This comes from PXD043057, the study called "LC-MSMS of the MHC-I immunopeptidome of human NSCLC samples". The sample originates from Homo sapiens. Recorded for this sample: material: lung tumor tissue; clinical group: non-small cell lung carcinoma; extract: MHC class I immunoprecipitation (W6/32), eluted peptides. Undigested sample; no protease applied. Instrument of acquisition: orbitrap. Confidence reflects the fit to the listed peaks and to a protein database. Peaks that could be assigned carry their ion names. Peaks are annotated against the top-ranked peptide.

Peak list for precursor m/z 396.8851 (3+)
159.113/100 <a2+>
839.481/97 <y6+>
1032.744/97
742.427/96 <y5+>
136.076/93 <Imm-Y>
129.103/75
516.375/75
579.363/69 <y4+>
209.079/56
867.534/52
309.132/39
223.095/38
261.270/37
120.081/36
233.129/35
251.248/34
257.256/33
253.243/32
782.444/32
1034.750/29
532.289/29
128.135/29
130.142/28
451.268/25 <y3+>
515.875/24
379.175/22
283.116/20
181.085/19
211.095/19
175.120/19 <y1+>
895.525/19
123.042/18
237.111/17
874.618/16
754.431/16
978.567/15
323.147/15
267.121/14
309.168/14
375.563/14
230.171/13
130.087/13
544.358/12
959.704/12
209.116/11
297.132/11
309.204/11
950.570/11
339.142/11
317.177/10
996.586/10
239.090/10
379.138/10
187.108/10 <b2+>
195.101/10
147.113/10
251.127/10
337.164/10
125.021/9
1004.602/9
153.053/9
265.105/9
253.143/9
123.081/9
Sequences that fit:
* SVYPYKLYR [firm]
Mods: none | Share of listed intensity explained: 28% | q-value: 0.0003 | Protein: Zinc finger and BTB domain-containing protein 38 (ZBTB38, Q8NAP3) | Residues: 559-567 | Measured neutral mass: 1187.633 Da